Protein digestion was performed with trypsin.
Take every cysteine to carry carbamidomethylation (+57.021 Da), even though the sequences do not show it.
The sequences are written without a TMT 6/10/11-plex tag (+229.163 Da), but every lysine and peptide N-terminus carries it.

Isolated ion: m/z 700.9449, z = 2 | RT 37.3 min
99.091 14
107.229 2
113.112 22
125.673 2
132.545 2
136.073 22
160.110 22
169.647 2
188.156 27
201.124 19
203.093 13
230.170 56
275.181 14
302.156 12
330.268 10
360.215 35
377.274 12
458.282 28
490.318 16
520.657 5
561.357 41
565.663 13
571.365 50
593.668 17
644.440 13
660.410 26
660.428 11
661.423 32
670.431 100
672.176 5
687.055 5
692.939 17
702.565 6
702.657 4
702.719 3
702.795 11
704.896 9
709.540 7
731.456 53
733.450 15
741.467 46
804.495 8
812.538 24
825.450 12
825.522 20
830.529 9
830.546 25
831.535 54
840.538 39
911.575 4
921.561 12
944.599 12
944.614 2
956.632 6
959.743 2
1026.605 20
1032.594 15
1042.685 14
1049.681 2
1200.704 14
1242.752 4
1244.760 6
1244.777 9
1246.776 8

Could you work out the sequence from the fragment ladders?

Precursor m/z 700.9449, charge 2+, neutral mass 1399.875 Da.

The y-ion series, read from the C-terminus, with a start of 19.018 (water plus a proton):
y2 490.318: +471.300 = a gap that could be K(+229.16) + N
y3 561.357: +71.039 = A
y4 660.428: +99.071 = V
y5 731.456: +71.028 = A
y6 830.529: +99.073 = V
y8 1042.685: +212.156 = a gap that could be L/I + V
MH+ exceeds the last y ion by 358.20, corresponding to E with the terminal +229.16

Series: b; read from: N-terminus; start: a proton (1.007):
b2 458.282: +457.275 = a gap that could be D + L/I, or E + V, or M + P, after taking off the terminal +229.16
b3 571.365: +113.083 = L/I
b4 670.431: +99.066 = V
b5 741.467: +71.036 = A
b6 840.538: +99.071 = V
b7 911.575: +71.037 = A
Beyond the last b ion, up to the whole peptide (MH+, less water): 471.30 = a gap that could be K(+229.16) + N

Given the precursor mass, the b ion at 458.282 and the y ion at 1042.685 break bonds that are 99.08 apart: V

That gives EVLVAVA[471.300]; these steps do not settle the rest. Leu and Ile weigh the same, so both are written L.

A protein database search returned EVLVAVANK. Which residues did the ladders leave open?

The gap of 471.300 is NK(+229.16), calculated 471.301.
Calculated mass 1399.880 Da; observed 1399.875 Da.

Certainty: 99%
Labelled peaks: tag ion 230.170, b2 458.282, y2 490.318, y3 561.357, b3 571.365, y4 660.428, b4 670.431, y5 731.456, b5 741.467, a6 812.538, y6 830.529, b6 840.538, b7 911.575, y8 1042.685